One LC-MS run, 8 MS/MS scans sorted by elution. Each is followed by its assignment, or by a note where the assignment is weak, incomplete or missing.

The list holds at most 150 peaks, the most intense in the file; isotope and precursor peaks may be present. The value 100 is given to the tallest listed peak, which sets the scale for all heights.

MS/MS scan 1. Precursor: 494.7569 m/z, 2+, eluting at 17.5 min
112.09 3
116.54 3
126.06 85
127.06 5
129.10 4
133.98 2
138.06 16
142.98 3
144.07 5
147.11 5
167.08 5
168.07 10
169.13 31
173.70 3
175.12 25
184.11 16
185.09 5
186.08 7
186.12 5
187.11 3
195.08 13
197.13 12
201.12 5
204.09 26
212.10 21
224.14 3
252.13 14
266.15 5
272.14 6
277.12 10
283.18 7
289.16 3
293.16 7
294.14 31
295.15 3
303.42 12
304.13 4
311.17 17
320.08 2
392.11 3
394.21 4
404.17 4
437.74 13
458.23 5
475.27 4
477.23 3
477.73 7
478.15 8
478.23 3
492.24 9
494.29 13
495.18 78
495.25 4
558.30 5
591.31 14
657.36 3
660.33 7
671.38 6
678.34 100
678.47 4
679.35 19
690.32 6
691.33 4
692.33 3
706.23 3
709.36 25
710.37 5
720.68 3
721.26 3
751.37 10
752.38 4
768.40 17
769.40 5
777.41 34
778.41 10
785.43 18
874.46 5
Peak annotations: 112.09 -> imm(R-NH3), 169.13 -> int PV-CO, 175.12 -> y1, 184.11 -> a2, 187.11 -> int VS, 195.08 -> b2-NH3, 197.13 -> int PV, 212.10 -> b2, 283.18 -> a3, 293.16 -> b3-H2O, 294.14 -> b3-NH3, 295.15 -> b3-NH3 13C, 311.17 -> b3, 437.74 -> y6++, 492.24 -> y2, 591.31 -> y3, 660.33 -> y4-H2O, 678.34 -> y4, 679.35 -> y4 13C, 777.41 -> y5, 778.41 -> y5 13C, 874.46 -> y6
Peptide: NPVSVN(+203.08)R [75%]

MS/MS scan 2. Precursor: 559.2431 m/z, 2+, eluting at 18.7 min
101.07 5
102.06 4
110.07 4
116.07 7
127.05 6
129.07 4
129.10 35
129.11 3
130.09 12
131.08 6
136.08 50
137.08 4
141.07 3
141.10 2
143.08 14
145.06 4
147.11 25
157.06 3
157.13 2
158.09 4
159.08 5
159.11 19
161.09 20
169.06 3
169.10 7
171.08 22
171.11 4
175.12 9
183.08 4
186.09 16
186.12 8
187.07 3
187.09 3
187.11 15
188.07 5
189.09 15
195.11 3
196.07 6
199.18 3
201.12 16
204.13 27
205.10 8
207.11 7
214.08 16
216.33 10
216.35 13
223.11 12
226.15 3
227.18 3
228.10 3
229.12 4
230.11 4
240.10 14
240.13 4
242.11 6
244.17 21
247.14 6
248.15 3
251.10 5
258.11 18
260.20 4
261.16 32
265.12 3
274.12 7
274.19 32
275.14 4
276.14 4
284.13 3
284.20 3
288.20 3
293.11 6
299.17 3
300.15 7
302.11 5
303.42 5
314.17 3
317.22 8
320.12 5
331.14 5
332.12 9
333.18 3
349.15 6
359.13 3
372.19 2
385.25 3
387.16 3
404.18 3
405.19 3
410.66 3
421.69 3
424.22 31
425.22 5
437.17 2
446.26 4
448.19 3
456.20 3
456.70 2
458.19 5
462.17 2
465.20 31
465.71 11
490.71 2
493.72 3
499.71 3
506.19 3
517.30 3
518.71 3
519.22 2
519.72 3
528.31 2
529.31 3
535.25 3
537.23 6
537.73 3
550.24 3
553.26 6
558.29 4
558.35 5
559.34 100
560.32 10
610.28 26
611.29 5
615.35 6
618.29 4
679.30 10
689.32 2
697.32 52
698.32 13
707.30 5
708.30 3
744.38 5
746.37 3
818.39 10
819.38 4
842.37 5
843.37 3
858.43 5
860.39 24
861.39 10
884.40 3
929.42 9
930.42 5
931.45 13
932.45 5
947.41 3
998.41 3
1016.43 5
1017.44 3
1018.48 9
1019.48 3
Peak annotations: 102.06 -> imm(E), 127.05 -> int SG-H2O, 129.07 -> int SS(-18.01)-CO, 129.10 -> y1-H2O, 130.09 -> y1-NH3, 136.08 -> imm(Y), 137.08 -> imm(Y) 13C, 145.06 -> int SG, 147.11 -> y1, 157.06 -> int SS(-18.01), 159.08 -> int GE-CO, 161.09 -> a2, 169.06 -> int GE-H2O, 171.08 -> b2-H2O, 186.12 -> y2-H2O, 187.07 -> int GE, 187.11 -> y2-NH3, 189.09 -> b2, 204.13 -> y2, 223.11 -> int YS-CO, 230.11 -> a3, 240.10 -> b3-H2O, 251.10 -> int YS, 258.11 -> b3, 261.16 -> y3, 265.12 -> int EY-CO, 293.11 -> int EY, 302.11 -> int SS(-18.01)Y-H2O, 320.12 -> int SS(-18.01)Y, 421.69 -> y8-H2O++, 424.22 -> y4, 425.22 -> y4 13C, 437.17 -> int YSGE, 456.20 -> y9-H2O++, 456.70 -> y9-H2O++ 13C, 465.20 -> y9++, 465.71 -> y9++ 13C, 499.71 -> y10-H2O++, 535.25 -> y5-H2O, 550.24 -> parent-H2O++, 553.26 -> y5, 610.28 -> y6, 611.29 -> y6 13C, 679.30 -> y7-H2O, 697.32 -> y7, 698.32 -> y7 13C, 842.37 -> y8-H2O, 843.37 -> y8-H2O 13C, 860.39 -> y8, 861.39 -> y8 13C, 998.41 -> y10-H2O, 1016.43 -> y10, 1017.44 -> y10 13C
Peptide: TSS(-18.01)YSGEYGGK [40%]; or TS(-18.01)SYSGEYGGK [25%]; or T(-18.01)SSYSGEYGGK [25%]
Localization is not certain.

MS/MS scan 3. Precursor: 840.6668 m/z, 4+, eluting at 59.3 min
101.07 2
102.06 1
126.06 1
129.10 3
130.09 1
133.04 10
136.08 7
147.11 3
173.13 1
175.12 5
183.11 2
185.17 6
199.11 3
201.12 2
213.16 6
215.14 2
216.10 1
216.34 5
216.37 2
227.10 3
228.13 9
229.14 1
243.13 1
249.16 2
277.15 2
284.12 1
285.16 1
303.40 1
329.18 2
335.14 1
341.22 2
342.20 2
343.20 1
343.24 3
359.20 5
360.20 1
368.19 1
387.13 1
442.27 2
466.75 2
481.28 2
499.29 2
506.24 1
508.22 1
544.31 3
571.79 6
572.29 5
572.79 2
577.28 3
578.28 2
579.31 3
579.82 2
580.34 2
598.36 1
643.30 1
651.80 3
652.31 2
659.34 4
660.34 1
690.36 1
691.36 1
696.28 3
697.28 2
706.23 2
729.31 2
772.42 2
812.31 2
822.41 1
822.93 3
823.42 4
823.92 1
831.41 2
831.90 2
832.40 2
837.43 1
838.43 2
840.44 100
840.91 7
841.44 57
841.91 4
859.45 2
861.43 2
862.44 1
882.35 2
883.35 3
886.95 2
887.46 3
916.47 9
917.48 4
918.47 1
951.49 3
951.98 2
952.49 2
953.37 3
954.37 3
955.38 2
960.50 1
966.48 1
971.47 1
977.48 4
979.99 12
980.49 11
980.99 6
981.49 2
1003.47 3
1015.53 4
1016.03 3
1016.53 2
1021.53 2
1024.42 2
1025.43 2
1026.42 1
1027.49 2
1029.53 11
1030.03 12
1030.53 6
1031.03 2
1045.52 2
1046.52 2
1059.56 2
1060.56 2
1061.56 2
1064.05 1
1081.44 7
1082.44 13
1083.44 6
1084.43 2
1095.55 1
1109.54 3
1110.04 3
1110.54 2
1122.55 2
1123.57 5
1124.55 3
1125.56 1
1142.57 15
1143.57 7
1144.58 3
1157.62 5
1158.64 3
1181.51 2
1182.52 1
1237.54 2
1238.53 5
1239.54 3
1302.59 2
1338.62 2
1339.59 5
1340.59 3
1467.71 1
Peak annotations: 101.07 -> imm(Q), 102.06 -> imm(E), 129.10 -> y1-H2O, 130.09 -> y1-NH3, 133.04 -> imm(C(cam)), 136.08 -> imm(Y), 147.11 -> y1, 249.16 -> a2, 277.15 -> b2, 284.12 -> int PEG, 343.24 -> y3, 387.13 -> int C(+57.02)PE, 544.31 -> y5, 571.79 -> y11++, 572.29 -> y11++ 13C, 572.79 -> y11++ 13C2, 651.80 -> y12++, 652.31 -> y12++ 13C, 659.34 -> y6, 660.34 -> y6 13C, 772.42 -> y7, 822.93 -> b14++, 823.42 -> b14++ 13C, 823.92 -> b14++ 13C2, 859.45 -> y8, 861.43 -> b7, 862.44 -> b7 13C, 886.95 -> b15++, 916.47 -> y9, 917.48 -> y9 13C, 951.49 -> b16++, 960.50 -> b8, 971.47 -> b17-NH3++, 977.48 -> b26+++, 979.99 -> b17++, 980.49 -> b17++ 13C, 980.99 -> b17++ 13C2, 981.49 -> b17++ 13C3, 1029.53 -> b18++, 1030.03 -> b18++ 13C, 1030.53 -> b18++ 13C2, 1031.03 -> b18++ 13C3, 1045.52 -> y10, 1046.52 -> y10 13C, 1109.54 -> b19++, 1110.04 -> b19++ 13C, 1110.54 -> b19++ 13C2, 1124.55 -> y11-H2O, 1125.56 -> y11-H2O 13C, 1142.57 -> y11, 1143.57 -> y11 13C, 1144.58 -> y11 13C2, 1302.59 -> y12
Peptide: LYLGHNYVTAIRN(+0.98)QQEGVC(+57.02)PEGSIDNSPVK [75%]; or LYLGHNYVTAIRNQ(+0.98)QEGVC(+57.02)PEGSIDNSPVK [15%]
Localization is not certain.

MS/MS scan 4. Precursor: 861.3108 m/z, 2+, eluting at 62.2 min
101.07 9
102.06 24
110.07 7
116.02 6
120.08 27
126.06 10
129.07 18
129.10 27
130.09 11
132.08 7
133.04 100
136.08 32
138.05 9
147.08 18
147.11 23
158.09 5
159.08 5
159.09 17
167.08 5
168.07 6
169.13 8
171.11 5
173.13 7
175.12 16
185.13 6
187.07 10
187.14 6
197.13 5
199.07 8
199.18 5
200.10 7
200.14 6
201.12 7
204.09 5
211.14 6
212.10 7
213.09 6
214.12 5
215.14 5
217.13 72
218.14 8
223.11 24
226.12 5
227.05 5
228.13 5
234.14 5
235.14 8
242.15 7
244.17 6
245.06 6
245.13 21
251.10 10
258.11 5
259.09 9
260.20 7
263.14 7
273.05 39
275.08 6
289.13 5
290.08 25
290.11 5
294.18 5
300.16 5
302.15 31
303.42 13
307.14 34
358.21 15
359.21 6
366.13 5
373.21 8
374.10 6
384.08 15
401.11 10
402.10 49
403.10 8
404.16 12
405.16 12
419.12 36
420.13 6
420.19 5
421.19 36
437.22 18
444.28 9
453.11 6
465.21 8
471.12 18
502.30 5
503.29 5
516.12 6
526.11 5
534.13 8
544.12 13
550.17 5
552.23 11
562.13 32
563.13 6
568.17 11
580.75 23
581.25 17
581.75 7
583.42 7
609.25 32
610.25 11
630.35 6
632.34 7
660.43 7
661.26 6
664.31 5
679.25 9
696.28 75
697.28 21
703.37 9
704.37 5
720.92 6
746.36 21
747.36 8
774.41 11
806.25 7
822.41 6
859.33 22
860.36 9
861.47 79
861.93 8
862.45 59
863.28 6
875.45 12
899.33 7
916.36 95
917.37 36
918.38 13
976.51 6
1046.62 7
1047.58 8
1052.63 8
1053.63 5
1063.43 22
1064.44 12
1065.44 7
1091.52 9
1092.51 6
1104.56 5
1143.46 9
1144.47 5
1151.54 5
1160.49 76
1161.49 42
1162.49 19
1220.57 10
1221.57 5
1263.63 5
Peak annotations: 102.06 -> imm(E), 116.02 -> a1, 120.08 -> imm(F), 129.10 -> y1-H2O, 130.09 -> y1-NH3, 133.04 -> imm(C(cam)), 136.08 -> imm(Y), 147.11 -> y1, 217.13 -> int PF-CO, 218.14 -> int PF-CO 13C, 223.11 -> int YS-CO, 245.06 -> a2, 245.13 -> int PF, 251.10 -> int YS, 259.09 -> int EE, 273.05 -> b2, 275.08 -> int NC(+57.02), 289.13 -> y2-H2O, 290.08 -> int EC(+57.02), 290.11 -> y2-NH3, 302.15 -> int PFG, 307.14 -> y2, 374.10 -> a3, 384.08 -> b3-H2O, 401.11 -> int EEC(+57.02)-H2O, 402.10 -> b3, 403.10 -> b3 13C, 404.16 -> y3-NH3, 405.16 -> int C(+57.02)PF, 419.12 -> int EEC(+57.02), 420.13 -> int EEC(+57.02) 13C, 421.19 -> y3, 465.21 -> int PFGY, 534.13 -> a4, 552.23 -> y4, 562.13 -> b4, 563.13 -> b4 13C, 580.75 -> y10++, 581.25 -> y10++ 13C, 581.75 -> y10++ 13C2, 609.25 -> y5, 610.25 -> y5 13C, 679.25 -> y6-NH3, 696.28 -> y6, 697.28 -> y6 13C, 806.25 -> b6, 863.28 -> b7, 899.33 -> y8-NH3, 916.36 -> y8, 917.37 -> y8 13C, 918.38 -> y8 13C2, 1063.43 -> y9, 1064.44 -> y9 13C, 1065.44 -> y9 13C2, 1143.46 -> y10-NH3, 1144.47 -> y10-NH3 13C, 1160.49 -> y10, 1161.49 -> y10 13C, 1162.49 -> y10 13C2
Peptide: C(+39.99)EEC(+57.02)PFGYSGMNC(+57.02)K [75%]

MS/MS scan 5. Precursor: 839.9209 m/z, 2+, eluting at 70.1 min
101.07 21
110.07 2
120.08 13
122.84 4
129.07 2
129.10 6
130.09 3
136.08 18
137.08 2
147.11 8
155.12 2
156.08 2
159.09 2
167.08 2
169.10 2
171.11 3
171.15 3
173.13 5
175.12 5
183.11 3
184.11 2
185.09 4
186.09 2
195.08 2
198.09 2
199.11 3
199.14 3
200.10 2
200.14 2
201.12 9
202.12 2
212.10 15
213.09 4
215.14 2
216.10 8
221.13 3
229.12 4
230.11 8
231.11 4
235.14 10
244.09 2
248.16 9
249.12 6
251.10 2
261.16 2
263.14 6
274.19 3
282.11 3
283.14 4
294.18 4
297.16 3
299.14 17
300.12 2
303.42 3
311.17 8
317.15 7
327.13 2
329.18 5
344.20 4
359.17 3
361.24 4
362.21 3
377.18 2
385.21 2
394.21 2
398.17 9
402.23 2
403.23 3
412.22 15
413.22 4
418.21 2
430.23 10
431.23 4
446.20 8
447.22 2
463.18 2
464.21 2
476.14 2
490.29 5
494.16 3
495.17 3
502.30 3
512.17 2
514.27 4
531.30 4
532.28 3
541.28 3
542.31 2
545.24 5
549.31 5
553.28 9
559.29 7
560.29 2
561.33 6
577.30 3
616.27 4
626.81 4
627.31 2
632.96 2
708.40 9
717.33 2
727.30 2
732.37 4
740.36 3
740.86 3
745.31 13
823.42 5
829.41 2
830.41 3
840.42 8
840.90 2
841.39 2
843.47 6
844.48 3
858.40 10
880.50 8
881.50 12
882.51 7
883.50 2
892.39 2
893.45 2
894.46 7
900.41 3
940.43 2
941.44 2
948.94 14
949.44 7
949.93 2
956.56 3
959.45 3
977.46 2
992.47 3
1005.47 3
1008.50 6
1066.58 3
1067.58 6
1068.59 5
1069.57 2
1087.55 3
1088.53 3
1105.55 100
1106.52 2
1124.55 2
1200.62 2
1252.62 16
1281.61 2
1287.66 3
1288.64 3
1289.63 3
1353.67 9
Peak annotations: 101.07 -> imm(Q), 136.08 -> imm(Y), 137.08 -> imm(Y) 13C, 175.12 -> y1, 201.12 -> a2, 229.12 -> b2, 274.19 -> y2, 403.23 -> y3, 502.30 -> y4, 843.47 -> y7, 844.48 -> y7 13C, 956.56 -> y8, 1067.58 -> y9-H2O, 1068.59 -> y9-H2O 13C, 1200.62 -> y10, 1287.66 -> y11
Peptide: LDYSDEINQVVEVR [90%]
Molecular formula: C72H115N19O27; Error: +3.7 ppm; Share of listed intensity explained: 12%

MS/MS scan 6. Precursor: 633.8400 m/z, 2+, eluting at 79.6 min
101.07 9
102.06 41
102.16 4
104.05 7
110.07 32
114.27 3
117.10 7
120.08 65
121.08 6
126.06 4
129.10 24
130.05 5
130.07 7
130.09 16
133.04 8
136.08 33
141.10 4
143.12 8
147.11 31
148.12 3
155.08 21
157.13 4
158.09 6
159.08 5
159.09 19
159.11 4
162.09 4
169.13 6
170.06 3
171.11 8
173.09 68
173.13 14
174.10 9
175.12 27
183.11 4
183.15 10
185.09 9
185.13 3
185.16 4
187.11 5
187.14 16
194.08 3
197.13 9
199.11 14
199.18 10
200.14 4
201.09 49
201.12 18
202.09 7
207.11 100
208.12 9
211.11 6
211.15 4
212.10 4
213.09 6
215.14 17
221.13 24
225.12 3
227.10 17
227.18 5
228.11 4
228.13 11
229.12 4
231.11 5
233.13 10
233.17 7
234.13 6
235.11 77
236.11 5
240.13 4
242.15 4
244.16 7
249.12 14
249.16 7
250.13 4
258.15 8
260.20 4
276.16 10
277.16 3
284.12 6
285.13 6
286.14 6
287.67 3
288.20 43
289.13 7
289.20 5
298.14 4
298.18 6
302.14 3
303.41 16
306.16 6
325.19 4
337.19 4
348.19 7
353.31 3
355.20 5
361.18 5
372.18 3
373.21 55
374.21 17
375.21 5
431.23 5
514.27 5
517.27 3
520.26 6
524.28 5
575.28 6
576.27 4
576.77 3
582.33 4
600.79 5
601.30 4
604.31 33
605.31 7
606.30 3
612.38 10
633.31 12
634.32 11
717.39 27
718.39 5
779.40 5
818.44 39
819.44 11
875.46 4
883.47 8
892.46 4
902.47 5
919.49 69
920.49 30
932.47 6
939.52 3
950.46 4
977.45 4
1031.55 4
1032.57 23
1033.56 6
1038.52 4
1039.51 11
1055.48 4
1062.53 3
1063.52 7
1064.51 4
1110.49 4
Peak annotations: 120.08 -> imm(F), 121.08 -> imm(F) 13C, 158.09 -> y1-NH3, 175.12 -> y1, 207.11 -> a2, 208.12 -> a2 13C, 235.11 -> b2, 236.11 -> b2 13C, 288.20 -> y2, 289.20 -> y2 13C, 348.19 -> b3, 431.23 -> b4-H2O, 517.27 -> y4, 604.31 -> y5, 605.31 -> y5 13C, 717.39 -> y6, 718.39 -> y6 13C, 818.44 -> y7, 819.44 -> y7 13C, 919.49 -> y8, 920.49 -> y8 13C, 1032.57 -> y9
Peptide: SFITTLSNDLR [99%]
Molecular formula: C55H91N15O19; Error: +3.1 ppm; Share of listed intensity explained: 35%

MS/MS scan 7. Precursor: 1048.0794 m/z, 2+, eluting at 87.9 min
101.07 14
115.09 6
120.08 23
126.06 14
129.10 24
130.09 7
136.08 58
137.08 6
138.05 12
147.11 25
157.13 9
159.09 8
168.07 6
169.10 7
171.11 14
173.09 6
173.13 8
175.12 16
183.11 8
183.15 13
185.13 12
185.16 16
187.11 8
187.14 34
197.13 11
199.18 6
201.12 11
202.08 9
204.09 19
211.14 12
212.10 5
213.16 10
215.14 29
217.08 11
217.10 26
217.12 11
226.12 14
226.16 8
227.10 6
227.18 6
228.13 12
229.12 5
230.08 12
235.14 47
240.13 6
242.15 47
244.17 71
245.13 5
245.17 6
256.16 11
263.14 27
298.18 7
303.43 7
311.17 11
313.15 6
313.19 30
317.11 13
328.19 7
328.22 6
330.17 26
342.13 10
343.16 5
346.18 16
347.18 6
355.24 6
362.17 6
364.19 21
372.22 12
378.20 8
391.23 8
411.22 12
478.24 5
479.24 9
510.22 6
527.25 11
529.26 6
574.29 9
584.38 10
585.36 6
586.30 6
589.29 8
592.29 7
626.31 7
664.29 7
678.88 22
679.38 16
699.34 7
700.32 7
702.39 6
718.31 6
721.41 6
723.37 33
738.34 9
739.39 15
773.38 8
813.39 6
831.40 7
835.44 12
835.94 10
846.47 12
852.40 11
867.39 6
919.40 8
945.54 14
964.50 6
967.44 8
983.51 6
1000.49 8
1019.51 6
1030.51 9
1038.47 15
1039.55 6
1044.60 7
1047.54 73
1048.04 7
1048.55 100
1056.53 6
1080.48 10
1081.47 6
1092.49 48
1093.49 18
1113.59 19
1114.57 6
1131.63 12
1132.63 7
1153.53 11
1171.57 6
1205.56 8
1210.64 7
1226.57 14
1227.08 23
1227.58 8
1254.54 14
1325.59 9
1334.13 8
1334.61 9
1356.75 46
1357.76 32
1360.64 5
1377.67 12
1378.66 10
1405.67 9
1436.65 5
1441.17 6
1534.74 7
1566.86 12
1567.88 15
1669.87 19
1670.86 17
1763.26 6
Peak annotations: 101.07 -> imm(Q), 120.08 -> imm(F), 129.10 -> y1-H2O, 130.09 -> y1-NH3, 147.11 -> y1, 185.16 -> a2, 213.16 -> b2, 226.16 -> y2-H2O, 244.17 -> y2, 298.18 -> int SPL, 313.15 -> int PQS, 317.11 -> int N(+0.98)NS, 328.19 -> b3, 343.16 -> int DVQ, 529.26 -> b5, 584.38 -> y5, 626.31 -> b6, 678.88 -> y12++, 679.38 -> y12++ 13C, 739.39 -> b7, 846.47 -> y7, 945.54 -> y8, 964.50 -> b9, 1039.55 -> parent-NH3++, 1044.60 -> y9, 1131.63 -> y10, 1132.63 -> y10 13C, 1356.75 -> y12, 1357.76 -> y12 13C, 1566.86 -> y14
Peptide: LVN(+0.98)NSPLPQSVVFDVQIPK [90%]; or LVNN(+0.98)SPLPQSVVFDVQIPK [10%]
Localization is not certain.
Molecular formula: C96H155N23O29; Error: +3.9 ppm; Share of listed intensity explained: 23%

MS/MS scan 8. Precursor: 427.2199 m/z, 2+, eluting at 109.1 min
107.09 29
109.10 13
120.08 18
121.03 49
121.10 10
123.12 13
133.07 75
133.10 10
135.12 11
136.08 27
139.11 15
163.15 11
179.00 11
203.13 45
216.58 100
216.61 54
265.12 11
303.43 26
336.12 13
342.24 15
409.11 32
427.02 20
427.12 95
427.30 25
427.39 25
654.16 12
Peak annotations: no ion series assigned
Peptide: unassigned

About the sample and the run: Organisms in this study: Homo sapiens and Mus musculus. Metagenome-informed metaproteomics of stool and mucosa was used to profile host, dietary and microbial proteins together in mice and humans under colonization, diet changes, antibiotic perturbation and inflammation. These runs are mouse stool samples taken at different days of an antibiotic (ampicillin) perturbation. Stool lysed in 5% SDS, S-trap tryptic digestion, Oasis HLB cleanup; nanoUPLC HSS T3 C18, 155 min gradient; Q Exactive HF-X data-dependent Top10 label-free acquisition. Enzyme used for proteolysis: trypsin. Fragmentation technique: HCD.